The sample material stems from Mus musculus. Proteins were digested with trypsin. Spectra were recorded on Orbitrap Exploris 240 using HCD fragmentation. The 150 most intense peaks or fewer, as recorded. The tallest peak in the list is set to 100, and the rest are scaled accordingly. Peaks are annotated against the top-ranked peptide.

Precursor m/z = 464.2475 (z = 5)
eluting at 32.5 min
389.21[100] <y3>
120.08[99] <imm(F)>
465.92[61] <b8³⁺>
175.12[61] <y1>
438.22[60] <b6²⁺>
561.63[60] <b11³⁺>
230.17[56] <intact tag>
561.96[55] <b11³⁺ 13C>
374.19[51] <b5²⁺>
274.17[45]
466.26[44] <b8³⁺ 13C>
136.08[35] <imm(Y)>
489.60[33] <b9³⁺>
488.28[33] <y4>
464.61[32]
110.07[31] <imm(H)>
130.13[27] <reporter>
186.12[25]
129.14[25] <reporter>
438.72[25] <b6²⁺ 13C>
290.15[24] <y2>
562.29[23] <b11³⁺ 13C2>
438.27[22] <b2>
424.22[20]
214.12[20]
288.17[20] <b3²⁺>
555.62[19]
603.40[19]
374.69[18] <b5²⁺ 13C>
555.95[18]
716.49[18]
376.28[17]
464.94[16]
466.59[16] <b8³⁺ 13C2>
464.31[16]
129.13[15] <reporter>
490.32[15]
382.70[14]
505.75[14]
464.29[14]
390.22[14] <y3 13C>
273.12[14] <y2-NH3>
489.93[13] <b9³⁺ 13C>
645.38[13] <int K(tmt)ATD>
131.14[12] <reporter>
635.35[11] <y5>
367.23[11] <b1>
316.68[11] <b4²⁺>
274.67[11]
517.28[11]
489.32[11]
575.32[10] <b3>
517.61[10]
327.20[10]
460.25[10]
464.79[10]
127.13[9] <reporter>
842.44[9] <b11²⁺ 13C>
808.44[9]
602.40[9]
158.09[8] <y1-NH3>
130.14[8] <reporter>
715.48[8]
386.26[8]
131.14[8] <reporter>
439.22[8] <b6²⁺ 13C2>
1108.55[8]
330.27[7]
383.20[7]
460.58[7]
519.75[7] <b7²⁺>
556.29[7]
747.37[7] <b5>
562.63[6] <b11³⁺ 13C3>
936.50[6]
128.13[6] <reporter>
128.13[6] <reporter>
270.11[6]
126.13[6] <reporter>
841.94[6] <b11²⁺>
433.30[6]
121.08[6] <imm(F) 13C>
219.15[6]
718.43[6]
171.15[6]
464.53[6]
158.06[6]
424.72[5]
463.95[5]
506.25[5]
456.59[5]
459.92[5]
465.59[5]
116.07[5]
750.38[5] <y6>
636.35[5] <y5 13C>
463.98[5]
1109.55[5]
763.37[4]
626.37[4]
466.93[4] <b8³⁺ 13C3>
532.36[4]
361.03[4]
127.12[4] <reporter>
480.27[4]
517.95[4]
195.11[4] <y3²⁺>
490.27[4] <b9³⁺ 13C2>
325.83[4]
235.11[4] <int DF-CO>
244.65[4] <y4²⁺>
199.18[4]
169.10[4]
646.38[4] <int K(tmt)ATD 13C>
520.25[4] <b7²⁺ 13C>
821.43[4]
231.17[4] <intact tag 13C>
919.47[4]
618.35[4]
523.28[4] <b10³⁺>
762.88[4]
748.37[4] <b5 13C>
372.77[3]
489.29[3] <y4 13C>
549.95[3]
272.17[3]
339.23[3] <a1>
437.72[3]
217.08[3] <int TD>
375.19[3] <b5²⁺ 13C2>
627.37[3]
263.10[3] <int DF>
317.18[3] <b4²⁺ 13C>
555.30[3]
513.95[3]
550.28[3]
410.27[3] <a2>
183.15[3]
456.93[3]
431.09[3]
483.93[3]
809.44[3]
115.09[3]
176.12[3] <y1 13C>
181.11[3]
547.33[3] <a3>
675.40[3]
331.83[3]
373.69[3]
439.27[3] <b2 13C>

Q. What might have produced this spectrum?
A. (tmt)-HAHGDQYK(tmt)ATDFVVDR [very strong, 99%]

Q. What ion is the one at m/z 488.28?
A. The ion y4 accounts for m/z 488.28: the last 4 residues (VVDR), charge 1+.

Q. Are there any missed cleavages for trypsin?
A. 1 left uncut: after K8.